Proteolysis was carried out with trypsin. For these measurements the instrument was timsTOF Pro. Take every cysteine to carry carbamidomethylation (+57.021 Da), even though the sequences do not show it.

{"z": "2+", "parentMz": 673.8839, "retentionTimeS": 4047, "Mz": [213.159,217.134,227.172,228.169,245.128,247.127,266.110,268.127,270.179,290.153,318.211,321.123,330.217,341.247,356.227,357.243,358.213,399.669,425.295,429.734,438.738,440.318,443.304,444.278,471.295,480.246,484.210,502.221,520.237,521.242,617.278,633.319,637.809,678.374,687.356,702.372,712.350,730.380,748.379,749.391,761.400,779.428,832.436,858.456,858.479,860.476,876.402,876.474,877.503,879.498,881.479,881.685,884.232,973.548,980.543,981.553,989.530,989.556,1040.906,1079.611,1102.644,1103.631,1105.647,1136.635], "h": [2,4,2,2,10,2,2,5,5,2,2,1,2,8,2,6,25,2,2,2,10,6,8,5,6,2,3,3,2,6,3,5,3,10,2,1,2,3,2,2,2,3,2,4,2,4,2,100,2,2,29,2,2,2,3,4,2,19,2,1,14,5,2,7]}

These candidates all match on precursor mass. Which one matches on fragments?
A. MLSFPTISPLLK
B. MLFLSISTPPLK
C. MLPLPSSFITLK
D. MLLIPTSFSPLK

D; MLLIPTSFSPLK. b and y ions with a match: 2 for A, 3 for B, 2 for C and 11 for D.

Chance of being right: 99%
Annotation: a2 217.134 | internal LL 227.172 | b2 245.128 | a3 330.217 | y3 357.243 | b3 358.213 | y8-18^2 429.734 | y8^2 438.738 | a4 443.304 | y4 444.278 | b4 471.295 | internal PTSFS 520.237 | y6 678.374 | y7-18 761.400 | y7 779.428 | y8-18 858.479 | y8 876.474 | y9 989.556 | y10 1102.644